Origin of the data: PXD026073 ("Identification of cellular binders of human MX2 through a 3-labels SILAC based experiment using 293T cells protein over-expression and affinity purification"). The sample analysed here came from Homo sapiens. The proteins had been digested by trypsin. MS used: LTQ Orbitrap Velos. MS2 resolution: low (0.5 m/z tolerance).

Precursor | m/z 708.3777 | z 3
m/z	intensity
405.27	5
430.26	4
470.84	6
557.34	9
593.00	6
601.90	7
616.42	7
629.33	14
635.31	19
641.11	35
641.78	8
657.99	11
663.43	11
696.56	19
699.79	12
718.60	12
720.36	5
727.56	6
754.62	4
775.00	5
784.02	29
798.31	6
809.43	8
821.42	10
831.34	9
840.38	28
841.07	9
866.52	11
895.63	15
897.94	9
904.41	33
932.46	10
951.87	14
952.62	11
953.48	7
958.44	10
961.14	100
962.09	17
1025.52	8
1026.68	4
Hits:
* AMLQLLQD[Carbamidomethyl]KDTYSWLLK [uncertain]
* AMLQLLQDK[Carbamidomethyl]DTYSWLLK [outside chance]
The site of the modification is ambiguous.
Neutral mass: 2122.111 Da
Assigned peaks for the leading candidate:
405.27	y(6)^2
557.34	b(5)
629.33	y(5)-NH3
641.11	y(15)^3
657.99	b(11)^2
663.43	y(10)^2
718.60	y(11)-H2O^2
727.56	y(11)^2
784.02	y(12)^2
798.31	b(7)
809.43	y(6)
840.38	y(13)^2
895.63	y(14)-H2O^2
904.41	y(14)^2
932.46	b(15)^2
961.14	y(15)^2
1025.52	y(8)